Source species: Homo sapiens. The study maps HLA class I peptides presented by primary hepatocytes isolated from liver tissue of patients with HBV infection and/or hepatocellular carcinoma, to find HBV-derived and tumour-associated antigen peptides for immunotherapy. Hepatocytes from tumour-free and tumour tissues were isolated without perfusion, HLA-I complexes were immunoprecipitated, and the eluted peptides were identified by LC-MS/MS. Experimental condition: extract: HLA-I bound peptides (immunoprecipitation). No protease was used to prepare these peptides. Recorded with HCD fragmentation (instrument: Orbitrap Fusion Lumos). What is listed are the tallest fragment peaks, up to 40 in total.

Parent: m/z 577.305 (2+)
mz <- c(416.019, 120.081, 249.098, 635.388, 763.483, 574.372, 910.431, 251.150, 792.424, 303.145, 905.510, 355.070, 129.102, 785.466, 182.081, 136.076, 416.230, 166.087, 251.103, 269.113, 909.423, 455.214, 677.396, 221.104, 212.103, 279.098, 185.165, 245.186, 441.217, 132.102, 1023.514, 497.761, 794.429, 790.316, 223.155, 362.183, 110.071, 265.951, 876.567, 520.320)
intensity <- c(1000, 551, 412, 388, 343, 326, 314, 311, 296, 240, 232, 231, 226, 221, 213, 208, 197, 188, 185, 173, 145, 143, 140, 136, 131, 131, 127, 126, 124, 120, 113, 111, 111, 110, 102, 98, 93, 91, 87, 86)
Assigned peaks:
132.10: y1
245.19: y2
677.40: y5
792.42: y6
905.51: y7
249.10: b2
362.18: b3
909.42: b7
455.21: b7++
221.10: a2
110.07: H immonium
120.08: F immonium
Peptide call: (-17.03)-QHLDERFLL
Estimated confidence: 99%
Not ruled out: nothing close
Modifications: cyclisation to pyroglutamate on the N-terminus
Cleavages seen: 5 of 8
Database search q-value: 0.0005
Species: Homo sapiens
Precursor neutral mass: 1152.595 Da
Order not shown by the fragments: Q1-H2, E5-F7